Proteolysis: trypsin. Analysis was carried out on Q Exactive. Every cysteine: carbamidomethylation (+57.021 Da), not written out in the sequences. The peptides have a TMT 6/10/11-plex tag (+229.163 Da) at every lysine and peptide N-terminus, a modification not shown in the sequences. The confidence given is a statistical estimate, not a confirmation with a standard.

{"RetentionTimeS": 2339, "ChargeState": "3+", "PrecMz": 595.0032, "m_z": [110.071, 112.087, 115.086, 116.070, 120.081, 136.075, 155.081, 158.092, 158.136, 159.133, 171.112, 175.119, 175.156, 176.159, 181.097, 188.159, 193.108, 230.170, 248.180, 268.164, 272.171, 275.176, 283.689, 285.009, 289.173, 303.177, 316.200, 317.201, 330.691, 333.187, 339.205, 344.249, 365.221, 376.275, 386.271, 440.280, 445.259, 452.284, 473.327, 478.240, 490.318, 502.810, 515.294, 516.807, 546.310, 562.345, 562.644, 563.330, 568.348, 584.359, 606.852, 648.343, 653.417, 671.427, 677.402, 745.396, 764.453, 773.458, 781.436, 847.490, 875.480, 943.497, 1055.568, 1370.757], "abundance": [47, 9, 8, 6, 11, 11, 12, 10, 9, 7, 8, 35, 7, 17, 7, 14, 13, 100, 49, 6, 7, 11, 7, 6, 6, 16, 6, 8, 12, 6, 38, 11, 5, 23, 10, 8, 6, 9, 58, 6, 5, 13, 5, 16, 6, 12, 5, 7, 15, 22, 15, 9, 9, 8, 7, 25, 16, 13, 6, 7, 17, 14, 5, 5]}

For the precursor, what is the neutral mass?
1781.988 Da, i.e. (m/z − 1.00728) × 3.

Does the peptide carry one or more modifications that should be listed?
Reportable modification: yes; phosphorylation on T7.

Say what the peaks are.
376.275 y1, 473.327 y2, 317.201 b1, 445.259 b2, 546.310 b3, 452.284 b4^2, 516.807 b5^2, 653.417 y4-H3PO4, 606.852 b7-H3PO4^2, 562.345 precursor-H3PO4^3, 230.170 whole tag

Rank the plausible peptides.
SQTKEPT(+79.97)PK [almost certain, 99%]

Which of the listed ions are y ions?
y1 and y2.

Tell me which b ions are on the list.
b1, b2, b3, b4 and b5.